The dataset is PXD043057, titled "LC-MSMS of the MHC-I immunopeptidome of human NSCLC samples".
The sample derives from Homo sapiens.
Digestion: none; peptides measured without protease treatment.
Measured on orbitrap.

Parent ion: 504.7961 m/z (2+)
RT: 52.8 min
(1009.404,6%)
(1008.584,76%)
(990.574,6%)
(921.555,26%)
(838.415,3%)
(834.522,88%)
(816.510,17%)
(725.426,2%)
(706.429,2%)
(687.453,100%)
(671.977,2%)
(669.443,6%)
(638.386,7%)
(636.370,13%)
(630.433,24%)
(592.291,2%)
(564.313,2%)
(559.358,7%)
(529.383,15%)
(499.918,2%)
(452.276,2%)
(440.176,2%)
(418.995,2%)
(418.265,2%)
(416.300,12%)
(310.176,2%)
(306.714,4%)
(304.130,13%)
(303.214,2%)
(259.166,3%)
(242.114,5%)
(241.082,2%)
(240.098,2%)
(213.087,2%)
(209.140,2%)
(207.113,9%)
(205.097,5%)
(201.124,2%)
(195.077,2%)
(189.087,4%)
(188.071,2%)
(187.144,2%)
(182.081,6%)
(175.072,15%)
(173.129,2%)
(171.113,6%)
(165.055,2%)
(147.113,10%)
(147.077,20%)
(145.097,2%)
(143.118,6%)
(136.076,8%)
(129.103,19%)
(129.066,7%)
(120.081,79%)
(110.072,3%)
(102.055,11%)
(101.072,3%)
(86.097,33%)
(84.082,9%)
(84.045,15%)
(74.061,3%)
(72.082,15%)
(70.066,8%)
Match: SSFGTILRK, probability 0.99
Modified residues: none
Molecular formula: C45H77N13O13
Calculated mass: 1007.5764 Da
Precursor mass error: +1.3 ppm
Bonds covered: 8 of 8
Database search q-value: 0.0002
Source protein: Breast cancer type 2 susceptibility protein (BRCA2, P51587)
Taxon: Homo sapiens
Residues the ladder does not order: none
Peak assignments: 687.453 is y6, 834.522 is y7, 120.081 is immonium F, 1008.584 is parent, 86.097 is immonium L/I, 921.555 is y8, 630.433 is y5, 147.077 is a2, 129.103 is y1-H2O, 816.510 is y7-H2O, 175.072 is b2, 529.383 is y4, 304.130 is b3-H2O, 416.300 is y3, 147.113 is y1, 84.082 is immonium K-NH3, 669.443 is y6-H2O, 205.097 is internal FG, 306.714 is y5-H2O 2+, 74.061 is immonium T, 303.214 is y2, 452.276 is y8-H2O 2+